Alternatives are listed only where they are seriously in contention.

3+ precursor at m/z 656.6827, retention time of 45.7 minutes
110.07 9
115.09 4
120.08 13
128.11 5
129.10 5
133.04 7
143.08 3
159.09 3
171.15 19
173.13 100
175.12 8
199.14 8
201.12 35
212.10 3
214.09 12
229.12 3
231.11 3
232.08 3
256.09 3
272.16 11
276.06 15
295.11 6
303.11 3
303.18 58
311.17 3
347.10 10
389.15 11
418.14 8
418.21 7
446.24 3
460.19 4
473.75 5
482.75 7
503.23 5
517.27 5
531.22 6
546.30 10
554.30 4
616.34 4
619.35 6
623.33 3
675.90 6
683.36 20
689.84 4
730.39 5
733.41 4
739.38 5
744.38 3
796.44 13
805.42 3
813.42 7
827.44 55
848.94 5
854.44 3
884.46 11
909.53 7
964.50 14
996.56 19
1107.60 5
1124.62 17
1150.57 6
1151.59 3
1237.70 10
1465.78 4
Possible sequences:
1. TVAAC[Carbamidomethyl]DLLQSLLHKDQR, 99%
Elemental formula: C83H142N26O27S
Theoretical neutral mass: 1967.0258 Da
Mass error: +0.2 ppm
Bonds covered: 15 of 16
Precursor neutral mass: 1967.026 Da
Order taken from the database: T1-V2
Annotated peaks: 175.12 y1, 303.18 y2, 418.21 y3, 546.30 y4, 683.36 y5, 796.44 y6, 909.53 y7, 996.56 y8, 1124.62 y9, 1237.70 y10, 619.35 y10^2, 675.90 y11^2, 733.41 y12^2, 813.42 y13^2, 848.94 y14^2, 884.46 y15^2, 201.12 b2, 272.16 b3, 503.23 b5, 1107.60 y9-NH3, 554.30 y9-NH3^2, 173.13 a2, 115.09 int(AA-CO), 143.08 int(AA), 229.12 int(DL), 232.08 int(AC[Carbamidomethyl]), 276.06 int(C[Carbamidomethyl]D), 303.11 int(AAC[Carbamidomethyl]), 347.10 int(AC[Carbamidomethyl]D), 389.15 int(C[Carbamidomethyl]DL), 418.14 int(AAC[Carbamidomethyl]D), 460.19 int(AC[Carbamidomethyl]DL), 110.07 imm. H, 133.04 imm. C(cam)

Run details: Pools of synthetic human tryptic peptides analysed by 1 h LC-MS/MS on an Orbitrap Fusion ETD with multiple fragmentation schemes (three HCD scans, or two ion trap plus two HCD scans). Recorded for this sample: run type: standard. The technique used to fragment the peptides was HCD. Source: synthetic peptides.